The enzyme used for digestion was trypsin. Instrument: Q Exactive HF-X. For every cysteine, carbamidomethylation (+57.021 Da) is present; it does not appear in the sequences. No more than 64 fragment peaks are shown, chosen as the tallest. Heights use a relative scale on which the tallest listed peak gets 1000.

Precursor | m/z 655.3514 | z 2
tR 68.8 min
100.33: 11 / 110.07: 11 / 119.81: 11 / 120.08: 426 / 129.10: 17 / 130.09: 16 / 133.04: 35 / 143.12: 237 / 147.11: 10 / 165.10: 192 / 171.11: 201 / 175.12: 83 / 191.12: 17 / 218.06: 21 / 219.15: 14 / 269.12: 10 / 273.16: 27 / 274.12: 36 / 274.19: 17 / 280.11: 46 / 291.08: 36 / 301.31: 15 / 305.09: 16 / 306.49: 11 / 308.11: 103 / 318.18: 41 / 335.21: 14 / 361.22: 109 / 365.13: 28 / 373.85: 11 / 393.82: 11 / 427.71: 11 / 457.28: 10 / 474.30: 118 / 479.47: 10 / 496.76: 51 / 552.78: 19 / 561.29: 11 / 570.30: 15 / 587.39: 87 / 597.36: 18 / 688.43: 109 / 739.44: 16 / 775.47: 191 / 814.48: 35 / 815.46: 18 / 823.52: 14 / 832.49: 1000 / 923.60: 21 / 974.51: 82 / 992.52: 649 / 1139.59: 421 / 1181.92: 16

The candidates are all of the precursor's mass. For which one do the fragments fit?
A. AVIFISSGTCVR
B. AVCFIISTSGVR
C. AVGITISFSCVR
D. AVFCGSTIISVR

D

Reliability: very strong, 99%
Peak identities: 120.08 imm(F), 133.04 imm(C(cam)), 143.12 a2+, 171.11 b2+, 175.12 y1+, 218.06 int(CG), 274.19 y2+, 280.11 int(FC-CO), 305.09 int(CGS), 308.11 int(FC), 318.18 b3+, 361.22 y3+, 365.13 int(FCG), 457.28 y4-NH3+, 474.30 y4+, 496.76 y9++, 561.29 y10-H2O++, 570.30 y10++, 587.39 y5+, 688.43 y6+, 775.47 y7+, 814.48 y8-H2O+, 815.46 y8-NH3+, 832.49 y8+, 974.51 y9-H2O+, 992.52 y9+, 1139.59 y10+